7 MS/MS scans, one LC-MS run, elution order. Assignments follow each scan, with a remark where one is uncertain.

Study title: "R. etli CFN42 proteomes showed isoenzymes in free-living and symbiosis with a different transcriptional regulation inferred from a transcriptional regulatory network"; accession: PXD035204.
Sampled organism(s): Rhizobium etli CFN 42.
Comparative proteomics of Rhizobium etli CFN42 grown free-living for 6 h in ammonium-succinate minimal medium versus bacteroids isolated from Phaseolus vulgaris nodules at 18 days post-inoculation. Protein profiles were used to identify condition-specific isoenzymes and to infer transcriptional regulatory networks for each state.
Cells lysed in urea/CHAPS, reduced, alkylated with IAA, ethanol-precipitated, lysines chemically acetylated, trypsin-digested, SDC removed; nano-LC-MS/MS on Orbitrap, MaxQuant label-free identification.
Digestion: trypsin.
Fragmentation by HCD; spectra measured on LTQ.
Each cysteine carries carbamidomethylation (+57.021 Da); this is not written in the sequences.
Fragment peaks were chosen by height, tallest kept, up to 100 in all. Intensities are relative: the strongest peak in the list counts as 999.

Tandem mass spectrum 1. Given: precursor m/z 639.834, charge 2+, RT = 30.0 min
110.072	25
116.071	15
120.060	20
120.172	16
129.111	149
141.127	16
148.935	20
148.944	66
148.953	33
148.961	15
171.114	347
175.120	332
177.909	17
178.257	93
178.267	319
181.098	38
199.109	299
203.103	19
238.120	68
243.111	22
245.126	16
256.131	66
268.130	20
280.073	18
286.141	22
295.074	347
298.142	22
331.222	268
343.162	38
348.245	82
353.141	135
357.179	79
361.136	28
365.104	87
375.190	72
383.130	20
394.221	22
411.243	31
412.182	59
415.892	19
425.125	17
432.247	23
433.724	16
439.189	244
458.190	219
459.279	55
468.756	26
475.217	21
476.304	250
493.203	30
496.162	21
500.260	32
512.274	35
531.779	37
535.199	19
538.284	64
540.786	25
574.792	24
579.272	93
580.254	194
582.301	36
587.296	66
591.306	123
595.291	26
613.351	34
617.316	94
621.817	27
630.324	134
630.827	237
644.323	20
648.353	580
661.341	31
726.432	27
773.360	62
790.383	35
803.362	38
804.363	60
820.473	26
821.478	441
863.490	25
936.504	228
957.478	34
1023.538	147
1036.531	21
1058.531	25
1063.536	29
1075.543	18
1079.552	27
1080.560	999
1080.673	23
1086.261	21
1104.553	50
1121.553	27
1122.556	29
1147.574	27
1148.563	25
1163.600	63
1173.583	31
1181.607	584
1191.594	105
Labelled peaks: 175.120 [y1], 331.222 [y2], 630.827 [precursor-H2O^2+ M+1], 630.324 [precursor-H2O^2+], 617.316 [b6], 357.179 [b4-H2O], 375.190 [b4], 538.284 [y10^2+], 773.360 [y7-NH3], 790.383 [y7], 957.478 [y9-NH3], 661.341 [y6], 1058.531 [y10-NH3], 286.141 [b3-H2O], 203.103 [b2]
Candidate: TTTAIEASGDRR isolated at M+1
Probability: 70%
Neutral mass: 1277.653 Da (M+1 peak)

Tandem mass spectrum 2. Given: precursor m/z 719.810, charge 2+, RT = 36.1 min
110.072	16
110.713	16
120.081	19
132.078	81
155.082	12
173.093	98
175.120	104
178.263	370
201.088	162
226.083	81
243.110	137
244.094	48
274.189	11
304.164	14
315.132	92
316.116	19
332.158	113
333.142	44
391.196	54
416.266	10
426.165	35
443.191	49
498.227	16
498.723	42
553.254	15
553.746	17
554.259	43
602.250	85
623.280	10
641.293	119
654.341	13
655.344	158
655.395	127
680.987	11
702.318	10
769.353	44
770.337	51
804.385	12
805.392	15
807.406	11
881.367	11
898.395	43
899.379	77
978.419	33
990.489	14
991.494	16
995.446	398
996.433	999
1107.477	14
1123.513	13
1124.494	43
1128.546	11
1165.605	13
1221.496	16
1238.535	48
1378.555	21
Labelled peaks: 996.433 [y8], 201.088 [b2], 243.110 [internal NQ], 641.293 [y5], 175.120 [y1], 173.093 [a2], 315.132 [b3], 226.083 [internal EN-H2O], 899.379 [y7], 391.196 [y3], 770.337 [y6], 443.191 [b4], 1238.535 [y10], 244.094 [internal EN], 1124.494 [y9], 554.259 [y4], 498.723 [y8^2+], 426.165 [b4-NH3], 978.419 [y8-H2O], 553.746 [y9-H2O^2+], 304.164 [y2], 881.367 [y7-H2O], 623.280 [y5-H2O]
Candidate: AENQPEQ[+0.9840]SYSER
Probability: 95%
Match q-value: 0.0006 | Neutral mass: 1437.605 Da

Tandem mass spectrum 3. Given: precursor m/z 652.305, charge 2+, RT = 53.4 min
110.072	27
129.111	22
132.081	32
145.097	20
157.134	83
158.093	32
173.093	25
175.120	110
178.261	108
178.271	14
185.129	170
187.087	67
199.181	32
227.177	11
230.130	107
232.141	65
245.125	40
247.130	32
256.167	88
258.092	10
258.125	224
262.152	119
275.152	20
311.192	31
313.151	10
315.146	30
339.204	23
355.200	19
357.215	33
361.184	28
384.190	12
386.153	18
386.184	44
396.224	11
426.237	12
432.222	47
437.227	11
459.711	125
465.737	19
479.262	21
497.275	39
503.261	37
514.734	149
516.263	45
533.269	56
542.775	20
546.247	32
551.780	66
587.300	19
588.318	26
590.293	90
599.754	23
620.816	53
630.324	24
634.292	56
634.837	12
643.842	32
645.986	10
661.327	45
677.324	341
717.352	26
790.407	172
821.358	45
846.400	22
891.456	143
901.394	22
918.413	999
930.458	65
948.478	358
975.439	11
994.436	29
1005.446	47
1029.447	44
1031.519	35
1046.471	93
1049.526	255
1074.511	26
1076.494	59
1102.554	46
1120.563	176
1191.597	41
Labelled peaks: 918.413 [y8], 258.125 [b2], 514.734 [y9-H2O^2+], 459.711 [y8^2+], 175.120 [y1], 230.130 [a2], 1046.471 [y9], 232.141 [y2], 533.269 [y5], 432.222 [y4], 821.358 [y7], 661.327 [y6], 386.184 [b3], 1029.447 [y9-NH3], 158.093 [y1-NH3], 361.184 [y3], 901.394 [y8-NH3], 386.153 [internal QPC]
Candidate: AWQPCQTAEGR
Probability: 90%
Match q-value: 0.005 | Neutral mass: 1302.595 Da

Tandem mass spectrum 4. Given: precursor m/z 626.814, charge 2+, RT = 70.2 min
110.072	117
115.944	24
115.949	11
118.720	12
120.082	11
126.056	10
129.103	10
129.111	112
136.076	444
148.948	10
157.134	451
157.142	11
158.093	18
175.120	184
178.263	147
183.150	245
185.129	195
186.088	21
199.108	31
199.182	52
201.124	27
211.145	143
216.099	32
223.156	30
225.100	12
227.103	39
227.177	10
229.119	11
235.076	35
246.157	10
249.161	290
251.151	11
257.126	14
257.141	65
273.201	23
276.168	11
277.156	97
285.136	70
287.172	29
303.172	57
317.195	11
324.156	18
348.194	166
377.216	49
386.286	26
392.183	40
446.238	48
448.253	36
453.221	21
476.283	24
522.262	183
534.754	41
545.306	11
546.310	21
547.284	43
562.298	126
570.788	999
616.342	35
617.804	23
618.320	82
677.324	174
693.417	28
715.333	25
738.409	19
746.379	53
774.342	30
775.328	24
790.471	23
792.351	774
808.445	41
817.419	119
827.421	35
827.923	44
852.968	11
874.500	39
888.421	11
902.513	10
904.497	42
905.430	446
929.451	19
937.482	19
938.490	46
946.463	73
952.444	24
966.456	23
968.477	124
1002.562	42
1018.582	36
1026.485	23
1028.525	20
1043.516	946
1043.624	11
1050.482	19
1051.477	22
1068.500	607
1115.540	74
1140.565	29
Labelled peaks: 792.351 [y7], 1068.500 [y9], 157.134 [a2], 905.430 [y8], 136.076 [imm(Y)], 249.161 [internal IY-CO], 185.129 [b2], 175.120 [y1], 677.324 [y6], 348.194 [b3], 562.298 [y5], 277.156 [internal IY], 377.216 [y3], 534.754 [y9^2+], 392.183 [internal YLD], 448.253 [y4], 774.342 [y7-H2O], 201.124 [internal LD-CO], 775.328 [y7-NH3], 617.804 [precursor-H2O^2+], 1051.477 [y9-NH3], 186.088 [internal NA], 453.221 [y8^2+], 1050.482 [y9-H2O], 158.093 [y1-NH3], 276.168 [y2], 229.119 [internal LD]
Candidate: AIYLDN[+0.9840]NATTR
Probability: 98%
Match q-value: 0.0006 | Neutral mass: 1251.613 Da

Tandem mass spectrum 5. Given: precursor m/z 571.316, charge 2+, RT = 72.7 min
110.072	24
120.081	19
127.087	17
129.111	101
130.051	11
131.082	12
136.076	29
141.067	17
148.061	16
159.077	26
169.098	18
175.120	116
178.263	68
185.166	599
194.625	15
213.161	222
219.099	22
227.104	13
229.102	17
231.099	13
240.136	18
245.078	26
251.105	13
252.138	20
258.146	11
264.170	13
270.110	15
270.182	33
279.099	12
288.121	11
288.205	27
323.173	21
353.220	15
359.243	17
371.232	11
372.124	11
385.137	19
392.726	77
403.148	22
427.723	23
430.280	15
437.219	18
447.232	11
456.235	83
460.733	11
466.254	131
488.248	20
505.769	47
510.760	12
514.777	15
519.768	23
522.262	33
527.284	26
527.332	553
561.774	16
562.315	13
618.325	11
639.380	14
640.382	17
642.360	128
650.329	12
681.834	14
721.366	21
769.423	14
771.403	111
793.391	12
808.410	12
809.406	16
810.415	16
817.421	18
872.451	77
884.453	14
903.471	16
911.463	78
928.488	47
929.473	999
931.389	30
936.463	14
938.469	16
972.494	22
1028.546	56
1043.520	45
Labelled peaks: 929.473 [y9], 185.166 [a2], 527.332 [y5], 213.161 [b2], 642.360 [y6], 175.120 [y1], 771.403 [y7], 456.235 [y9-H2O^2+], 911.463 [y9-H2O], 872.451 [y8], 1028.546 [y10], 505.769 [y10-H2O^2+], 270.182 [b3], 288.205 [y2], 245.078 [internal Q[+0.9840]D], 159.077 [internal GT], 427.723 [y8-H2O^2+], 403.148 [internal GTQ[+0.9840]D], 240.136 [internal PAA], 169.098 [internal PA], 141.067 [internal GT-H2O], 359.243 [y3], 270.110 [internal GTQ[+0.9840]-H2O], 514.777 [y10^2+], 353.220 [b4-H2O], 430.280 [y4], 264.170 [y5^2+], 231.099 [internal TQ[+0.9840]], 562.315 [precursor-H2O^2+], 131.082 [internal GT-CO], 371.232 [b4], 258.146 [internal VGT], 288.121 [internal GTQ[+0.9840]]
Candidate: LVGTQ[+0.9840]DPAAIR
Probability: 99%
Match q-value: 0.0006 | Neutral mass: 1140.617 Da

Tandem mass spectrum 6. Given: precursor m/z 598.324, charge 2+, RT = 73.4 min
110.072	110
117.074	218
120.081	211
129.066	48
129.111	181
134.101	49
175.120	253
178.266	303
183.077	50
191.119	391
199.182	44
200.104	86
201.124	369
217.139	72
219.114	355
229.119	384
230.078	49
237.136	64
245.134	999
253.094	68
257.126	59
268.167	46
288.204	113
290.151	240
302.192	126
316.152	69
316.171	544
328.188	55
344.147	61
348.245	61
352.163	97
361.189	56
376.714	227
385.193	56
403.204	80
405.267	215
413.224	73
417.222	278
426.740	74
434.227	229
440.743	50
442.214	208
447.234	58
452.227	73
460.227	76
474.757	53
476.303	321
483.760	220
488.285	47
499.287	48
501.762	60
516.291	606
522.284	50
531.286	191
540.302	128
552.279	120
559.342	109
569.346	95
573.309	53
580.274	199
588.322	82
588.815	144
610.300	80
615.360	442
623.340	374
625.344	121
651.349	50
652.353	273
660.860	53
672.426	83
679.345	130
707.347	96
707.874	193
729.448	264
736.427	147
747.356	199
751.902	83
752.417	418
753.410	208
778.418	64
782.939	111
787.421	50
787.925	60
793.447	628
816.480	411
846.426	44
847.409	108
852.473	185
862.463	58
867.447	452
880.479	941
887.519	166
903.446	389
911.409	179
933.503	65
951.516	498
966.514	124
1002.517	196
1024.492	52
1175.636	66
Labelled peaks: 516.291 [y5], 867.447 [y8], 615.360 [y6], 752.417 [y7], 229.119 [b2], 201.124 [a2], 417.222 [y4], 652.353 [a6 M+1], 175.120 [y1], 434.227 [y8^2+], 376.714 [y7^2+], 483.760 [y9^2+], 580.274 [b5], 588.815 [precursor-H2O^2+], 679.345 [b6], 540.302 [y10^2+], 966.514 [y9], 552.279 [a5], 110.072 [imm(H)], 352.163 [internal VDH], 778.418 [b7], 328.188 [b3], 474.757 [y9-H2O^2+], 651.349 [a6]
Candidate: DLVDHVVGNAR isolated at M+1
Probability: 90%
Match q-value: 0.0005 | Neutral mass: 1194.633 Da (M+1 peak)

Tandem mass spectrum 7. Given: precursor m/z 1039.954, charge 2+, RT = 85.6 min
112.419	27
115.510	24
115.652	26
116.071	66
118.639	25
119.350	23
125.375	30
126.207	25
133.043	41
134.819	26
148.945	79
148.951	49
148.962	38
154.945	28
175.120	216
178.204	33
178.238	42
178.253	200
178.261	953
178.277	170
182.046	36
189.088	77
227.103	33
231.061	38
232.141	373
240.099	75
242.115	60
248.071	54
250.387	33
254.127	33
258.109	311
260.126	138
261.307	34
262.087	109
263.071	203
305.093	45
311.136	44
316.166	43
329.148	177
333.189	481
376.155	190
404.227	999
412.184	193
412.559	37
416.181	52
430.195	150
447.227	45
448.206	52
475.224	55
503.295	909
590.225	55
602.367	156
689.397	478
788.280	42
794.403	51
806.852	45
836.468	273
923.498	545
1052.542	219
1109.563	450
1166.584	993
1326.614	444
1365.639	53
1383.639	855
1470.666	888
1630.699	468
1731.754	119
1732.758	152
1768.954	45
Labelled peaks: 404.227 [y4], 1166.584 [y12], 503.295 [y5], 1470.666 [y15], 1383.639 [y14], 923.498 [y9], 333.189 [y3], 689.397 [y7], 1630.699 [y16], 1109.563 [y11], 1326.614 [y13], 232.141 [y2], 258.109 [b3-H2O], 836.468 [y8], 1052.542 [y10], 175.120 [y1], 329.148 [b4-H2O], 602.367 [y6], 1732.758 [y17 M+1], 430.195 [b5-H2O], 260.126 [internal TSA], 1731.754 [y17], 262.087 [internal TC], 189.088 [b2], 242.115 [internal TSA-H2O], 590.225 [b6-H2O], 248.071 [internal CS], 1365.639 [y14-H2O], 448.206 [b5], 305.093 [internal CSG], 806.852 [y16-H2O^2+], 316.166 [y3-NH3], 133.043 [imm(C(cam))]
Candidate: STSATCSGCGGESFSVVATGR isolated at M+1
Probability: 99%
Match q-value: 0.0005 | Neutral mass: 2077.893 Da (M+1 peak)